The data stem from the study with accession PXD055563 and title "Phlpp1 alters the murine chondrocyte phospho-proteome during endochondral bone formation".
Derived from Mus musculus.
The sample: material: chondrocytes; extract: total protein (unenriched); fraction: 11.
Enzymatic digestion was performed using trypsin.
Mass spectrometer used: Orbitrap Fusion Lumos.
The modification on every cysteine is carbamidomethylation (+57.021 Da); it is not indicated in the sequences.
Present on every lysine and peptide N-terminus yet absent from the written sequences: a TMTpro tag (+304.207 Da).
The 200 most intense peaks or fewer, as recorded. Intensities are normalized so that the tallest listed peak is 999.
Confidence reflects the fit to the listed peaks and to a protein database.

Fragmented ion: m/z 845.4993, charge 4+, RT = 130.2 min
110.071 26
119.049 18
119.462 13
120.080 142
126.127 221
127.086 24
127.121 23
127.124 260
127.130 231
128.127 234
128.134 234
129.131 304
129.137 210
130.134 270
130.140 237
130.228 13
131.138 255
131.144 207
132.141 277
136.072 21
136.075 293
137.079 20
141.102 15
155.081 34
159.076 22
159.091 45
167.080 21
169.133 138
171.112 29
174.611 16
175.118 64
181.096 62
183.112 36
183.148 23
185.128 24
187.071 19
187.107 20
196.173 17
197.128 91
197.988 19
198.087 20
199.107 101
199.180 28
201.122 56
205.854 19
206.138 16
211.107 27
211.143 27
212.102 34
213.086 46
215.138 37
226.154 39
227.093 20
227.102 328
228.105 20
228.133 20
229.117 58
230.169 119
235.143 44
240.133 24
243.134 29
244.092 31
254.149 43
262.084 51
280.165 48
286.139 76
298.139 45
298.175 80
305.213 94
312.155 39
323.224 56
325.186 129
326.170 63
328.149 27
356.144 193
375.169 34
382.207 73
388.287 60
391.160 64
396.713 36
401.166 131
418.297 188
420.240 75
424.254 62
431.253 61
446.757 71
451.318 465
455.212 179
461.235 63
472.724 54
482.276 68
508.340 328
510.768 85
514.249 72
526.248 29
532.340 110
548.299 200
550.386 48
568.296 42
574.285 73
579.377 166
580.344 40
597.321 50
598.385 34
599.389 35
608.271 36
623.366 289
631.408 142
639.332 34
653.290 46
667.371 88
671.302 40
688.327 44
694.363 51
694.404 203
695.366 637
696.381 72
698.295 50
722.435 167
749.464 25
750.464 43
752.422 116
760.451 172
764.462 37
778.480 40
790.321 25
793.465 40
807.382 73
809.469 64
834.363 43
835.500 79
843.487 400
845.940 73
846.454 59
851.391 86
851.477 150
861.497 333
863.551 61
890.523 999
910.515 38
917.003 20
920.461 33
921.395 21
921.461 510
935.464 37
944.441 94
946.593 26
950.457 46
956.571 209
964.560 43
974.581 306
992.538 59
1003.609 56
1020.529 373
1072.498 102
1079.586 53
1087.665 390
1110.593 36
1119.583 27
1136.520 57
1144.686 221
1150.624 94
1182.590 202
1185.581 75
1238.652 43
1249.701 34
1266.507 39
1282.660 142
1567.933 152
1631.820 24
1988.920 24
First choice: INVETIIGPVQVVALAPEEVIPVDQK
Match confidence: confident, 99%
Mods: only the fixed ones | Share of listed intensity explained: 48% | Cleavages seen: 15 of 25 | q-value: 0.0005 | Source protein: Origin recognition complex subunit 1 (Orc1, Q9Z1N2) | Protein positions: 123-148 | Protein's organism: Mus musculus
Assignments: 451.318 y1; 579.377 y2; 694.404 y3; 793.465 y4; 890.523 y5; 1003.609 y6; 418.297 b1; 532.340 b2; 631.408 b3; 760.451 b4; 861.497 b5; 974.581 b6; 1087.665 b7; 1144.686 b8; 1567.933 b12; 843.487 b5-H2O; 956.571 b6-H2O; 946.593 a6; 254.149 int(GPV); 298.139 int(APE); 312.155 int(PVD); 325.186 int(PVQ); 356.144 int(PEE); 382.207 int(GPVQ); 424.254 int(PVQV); 455.212 int(PEEV); 568.296 int(PEEVI); 305.213 whole tag; 126.127 tag reporter; 127.121 tag reporter; 127.124 tag reporter; 127.130 tag reporter; 128.127 tag reporter; 128.134 tag reporter; 129.131 tag reporter; 129.137 tag reporter; 130.134 tag reporter; 130.140 tag reporter; 131.138 tag reporter; 131.144 tag reporter; 132.141 tag reporter
Another precursor seems to contribute: DQFPEVYVPTVFENYVADIEVDGK (4+, m/z 846.19): 508.340 y2; 548.299 b2; 623.366 y3; 695.366 b3; 722.435 y4; 851.477 y5; 921.461 b5; 964.560 y6; 1020.529 b6; 1079.586 y7; 1150.624 y8; 1282.660 b8